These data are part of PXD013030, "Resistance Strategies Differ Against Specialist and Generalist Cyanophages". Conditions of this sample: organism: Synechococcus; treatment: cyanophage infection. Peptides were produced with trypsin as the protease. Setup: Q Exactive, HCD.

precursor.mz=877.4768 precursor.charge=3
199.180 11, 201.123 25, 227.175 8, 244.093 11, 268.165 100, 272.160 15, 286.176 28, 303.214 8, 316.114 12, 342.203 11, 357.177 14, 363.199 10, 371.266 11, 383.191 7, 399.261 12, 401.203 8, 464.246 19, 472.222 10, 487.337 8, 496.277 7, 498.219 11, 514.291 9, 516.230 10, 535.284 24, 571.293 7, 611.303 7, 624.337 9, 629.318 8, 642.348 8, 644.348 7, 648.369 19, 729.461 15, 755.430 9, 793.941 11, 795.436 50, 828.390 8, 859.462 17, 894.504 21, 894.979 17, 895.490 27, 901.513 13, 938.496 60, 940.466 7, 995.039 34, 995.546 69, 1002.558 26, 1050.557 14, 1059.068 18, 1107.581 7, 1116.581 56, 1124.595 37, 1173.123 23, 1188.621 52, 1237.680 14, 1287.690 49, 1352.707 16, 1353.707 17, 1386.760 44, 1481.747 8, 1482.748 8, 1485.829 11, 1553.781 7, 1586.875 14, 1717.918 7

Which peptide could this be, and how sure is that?
ATLLDQLSAMTVVVADTGDLEAIRK (near certain)

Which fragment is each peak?
y2 303.214, y4 487.337, y6 729.461, y8 901.513, y9 1002.558, y11 1188.621, y12 1287.690, y12^2 644.348, y13 1386.760, y14 1485.829, y15 1586.875, y15^2 793.941, y16 1717.918, y16^2 859.462, y17^2 894.979, y18^2 938.496, y19^2 995.039, y20^2 1059.068, y21^2 1116.581, y22^2 1173.123, b3 286.176, b4 399.261, b5 514.291, b6 642.348, b7 755.430, y20-NH3^2 1050.557, y21-H2O^2 1107.581, b3-H2O 268.165, b5-H2O 496.277, b6-H2O 624.337, b9-H2O 895.490, a4 371.266, int(LL-CO) 199.180, int(LS) 201.123, int(LL) 227.175, int(DQ) 244.093, int(LSA) 272.160, int(LLD) 342.203, int(LDQ) 357.177, y19^2+i 995.546

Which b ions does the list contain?
b3, b4, b5, b6 and b7.

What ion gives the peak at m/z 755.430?
At m/z 755.430: b7, corresponding to the first 7 residues (ATLLDQL), charge 1+.

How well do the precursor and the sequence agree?
m/z calculated: 877.4738. Resulting error: +3.4 ppm.

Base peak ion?
The signal at m/z 268.165 is annotated b3-H2O: the first 3 residues (ATL), charge 1+ after loss of water.